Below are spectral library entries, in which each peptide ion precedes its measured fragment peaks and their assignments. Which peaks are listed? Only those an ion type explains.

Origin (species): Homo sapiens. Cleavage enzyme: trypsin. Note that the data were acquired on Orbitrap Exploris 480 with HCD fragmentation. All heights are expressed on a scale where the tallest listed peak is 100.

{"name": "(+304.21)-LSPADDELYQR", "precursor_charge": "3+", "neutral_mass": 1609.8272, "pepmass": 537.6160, "mz_array": [136.08, 141.10, 158.09, 169.10, 175.12, 217.08, 231.06, 245.08, 284.12, 286.15, 292.13, 303.18, 305.21, 360.10, 390.30, 399.15, 418.30, 449.21, 466.24, 477.33, 487.32, 505.33, 579.32, 673.42, 690.36, 708.37, 788.45, 823.39, 903.47, 938.42, 1009.46], "intensity_array": [24, 10, 5, 7, 31, 5, 8, 8, 16, 13, 7, 14, 13, 8, 12, 10, 48, 7, 41, 9, 47, 100, 30, 8, 7, 19, 6, 14, 9, 16, 8], "annotation": ["immonium Y", "internal PA-CO", "y_1-NH3", "internal PA", "y_1", "internal DE-CO", "internal DD", "internal DE", "internal PAD", "y_2-NH3", "internal YQ", "y_2", "cleaved tag", "internal DDE", "a_1", "internal PADD", "b_1", "y_3-NH3", "y_3", "a_2", "b_2-H2O", "b_2", "y_4", "b_4", "y_5-H2O", "y_5", "b_5", "y_6", "b_6", "y_7", "y_8"]}
Probability: 99%